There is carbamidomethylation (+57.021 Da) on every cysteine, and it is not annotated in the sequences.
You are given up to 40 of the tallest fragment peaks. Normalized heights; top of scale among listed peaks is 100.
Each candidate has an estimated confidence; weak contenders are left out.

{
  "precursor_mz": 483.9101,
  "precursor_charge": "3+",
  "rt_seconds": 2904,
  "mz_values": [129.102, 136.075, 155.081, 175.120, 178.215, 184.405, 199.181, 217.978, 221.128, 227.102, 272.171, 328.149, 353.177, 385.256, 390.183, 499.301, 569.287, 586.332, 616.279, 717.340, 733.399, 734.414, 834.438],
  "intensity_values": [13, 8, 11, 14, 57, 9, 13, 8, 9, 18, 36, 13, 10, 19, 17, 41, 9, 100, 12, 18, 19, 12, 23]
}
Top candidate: K(gg)M(ox)PETFSNLPR
Match confidence: 99%
Theoretical neutral mass: 1448.7082 Da
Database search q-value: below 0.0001
Protein: NEDD4 family-interacting protein 1 (NDFIP1, Q9BT67)
Location: 204-214
Organism: Homo sapiens
Neutral mass: 1448.708 Da
Order not shown by the fragments: K1-M2, P3-E4
Interpreted peaks: y(5) = 586.332, y(4) = 499.301, y(2) = 272.171, y(7) = 834.438, y(3) = 385.256, y(6) = 733.399, int PE = 227.102, b(2) = 390.183, y(1) = 175.120, int PET = 328.149, b(4) = 616.279

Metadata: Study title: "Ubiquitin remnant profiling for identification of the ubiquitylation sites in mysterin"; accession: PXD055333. Species sampled: Homo sapiens. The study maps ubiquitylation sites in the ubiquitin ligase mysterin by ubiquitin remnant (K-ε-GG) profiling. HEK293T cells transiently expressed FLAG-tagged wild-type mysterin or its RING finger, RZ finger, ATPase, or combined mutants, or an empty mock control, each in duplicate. Sample details: strain: HEK293T; material: cells; extract: K-ε-GG ubiquitin remnant peptide enrichment. The proteins had been digested by trypsin. The mass spectrometer used was Orbitrap Fusion Lumos, with HCD as the fragmentation method.